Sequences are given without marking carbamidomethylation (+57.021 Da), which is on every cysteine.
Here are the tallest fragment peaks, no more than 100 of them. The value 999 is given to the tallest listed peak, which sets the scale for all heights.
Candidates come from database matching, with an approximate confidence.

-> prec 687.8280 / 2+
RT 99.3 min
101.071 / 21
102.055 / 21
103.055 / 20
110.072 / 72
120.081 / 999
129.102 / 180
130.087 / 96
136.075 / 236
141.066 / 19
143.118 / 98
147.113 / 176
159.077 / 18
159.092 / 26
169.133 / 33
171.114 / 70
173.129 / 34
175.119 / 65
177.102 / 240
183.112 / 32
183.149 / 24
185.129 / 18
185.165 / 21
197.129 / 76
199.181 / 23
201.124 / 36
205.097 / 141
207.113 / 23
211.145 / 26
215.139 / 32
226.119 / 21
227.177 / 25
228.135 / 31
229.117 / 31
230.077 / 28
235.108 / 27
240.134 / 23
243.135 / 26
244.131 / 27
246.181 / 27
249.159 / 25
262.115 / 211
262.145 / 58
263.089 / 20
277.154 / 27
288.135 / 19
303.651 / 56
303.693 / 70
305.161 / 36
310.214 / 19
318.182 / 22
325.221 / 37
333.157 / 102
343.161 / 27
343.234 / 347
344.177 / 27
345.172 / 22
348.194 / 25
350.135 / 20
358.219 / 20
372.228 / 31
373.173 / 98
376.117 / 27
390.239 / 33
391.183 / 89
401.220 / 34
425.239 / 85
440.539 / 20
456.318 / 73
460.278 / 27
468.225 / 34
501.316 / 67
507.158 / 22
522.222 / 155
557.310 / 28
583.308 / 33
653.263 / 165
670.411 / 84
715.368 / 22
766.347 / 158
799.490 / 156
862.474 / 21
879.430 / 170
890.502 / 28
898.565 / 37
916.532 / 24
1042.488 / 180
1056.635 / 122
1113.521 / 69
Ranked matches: {"GGFAYLLMMEDK": "99%"}
Monoisotopic mass: 1373.6359 Da | Bond coverage: 9 of 11 | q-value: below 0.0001 | From protein: Amidophosphoribosyltransferase (purF, A0AAX1K2K2) | Protein positions: 167-178 | Species: Streptococcus mutans | Order not shown by the fragments: G1-F3
Fragment matches:
147.113	y1
262.145	y2
391.183	y3
522.222	y4
653.263	y5
766.347	y6
879.430	y7
1042.488	y8
262.115	b3
333.157	b4
1113.521	b10
129.102	y1-H2O
130.087	y1-NH3
244.131	y2-H2O
373.173	y3-H2O
305.161	a4
199.181	internal-LL-CO
207.113	internal-AY-CO
227.177	internal-LL
235.108	internal-AY
249.159	internal-YL-CO
263.089	internal-MM
277.154	internal-YL
348.194	internal-AYL
376.117	internal-MED
390.239	internal-YLL
507.158	internal-MMED
102.055	E immonium
120.081	F immonium
136.075	Y immonium
Likely also present: GFLGTVITEIPVK (2+, m/z 687.41): b2 205.097, y2 246.181, b3 318.182, y3 343.234, y4 456.318, y7 799.490, y8 898.565, y10 1056.635

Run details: The sample comes from Streptococcus mutans serotype C. Conditions of this sample: material: cytoplasmic membrane; medium: Terleckyj defined medium; genotype: wild type. Protease used: trypsin. Run on Q Exactive HF.